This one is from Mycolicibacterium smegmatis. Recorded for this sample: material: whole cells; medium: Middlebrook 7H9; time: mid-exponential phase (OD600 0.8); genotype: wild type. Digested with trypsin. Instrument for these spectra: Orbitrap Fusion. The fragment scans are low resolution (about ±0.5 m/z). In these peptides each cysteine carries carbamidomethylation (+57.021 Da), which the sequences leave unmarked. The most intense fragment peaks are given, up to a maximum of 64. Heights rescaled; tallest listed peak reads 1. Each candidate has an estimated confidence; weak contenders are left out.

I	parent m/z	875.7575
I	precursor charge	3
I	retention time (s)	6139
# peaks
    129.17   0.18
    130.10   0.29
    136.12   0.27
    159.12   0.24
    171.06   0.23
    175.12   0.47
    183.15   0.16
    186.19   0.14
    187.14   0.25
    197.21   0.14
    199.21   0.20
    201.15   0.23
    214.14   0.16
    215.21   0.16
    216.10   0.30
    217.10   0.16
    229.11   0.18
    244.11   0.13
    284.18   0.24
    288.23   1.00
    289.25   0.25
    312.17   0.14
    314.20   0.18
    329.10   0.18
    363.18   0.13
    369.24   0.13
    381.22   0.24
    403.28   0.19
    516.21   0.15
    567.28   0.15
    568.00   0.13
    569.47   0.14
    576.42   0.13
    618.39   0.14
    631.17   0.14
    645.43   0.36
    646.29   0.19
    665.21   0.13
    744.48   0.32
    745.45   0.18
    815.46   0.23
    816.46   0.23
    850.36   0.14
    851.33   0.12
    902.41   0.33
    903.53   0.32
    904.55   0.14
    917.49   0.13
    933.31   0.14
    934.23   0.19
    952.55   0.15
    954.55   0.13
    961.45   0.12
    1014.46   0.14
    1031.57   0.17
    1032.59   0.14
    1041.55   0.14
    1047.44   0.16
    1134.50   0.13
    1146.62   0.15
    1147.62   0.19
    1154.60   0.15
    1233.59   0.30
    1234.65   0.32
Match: EGGHPWWTLSQLSDESAVELDIR (prob. 0.99)
Formula: C116H173N31O39
Calculated monoisotopic mass: 2624.2507 Da
Precursor error: -0.0 ppm
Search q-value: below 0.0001
Organism: Mycolicibacterium smegmatis
Neutral mass: 2624.251 Da
Explained peaks: 175.12 y_1 | 288.23 y_2 | 403.28 y_3 | 645.43 y_5 | 744.48 y_6 | 815.46 y_7 | 902.41 y_8 | 1031.57 y_9 | 1146.62 y_10 | 1233.59 y_11 | 187.14 b_2 | 244.11 b_3 | 381.22 b_4 | 850.36 b_7 | 576.42 b_10²⁺ | 363.18 b_4-H2O | 216.10 a_3 | 516.21 y_4 or y_9²⁺ | 159.12 imm W | 745.45 y_6+i | 1032.59 y_9+i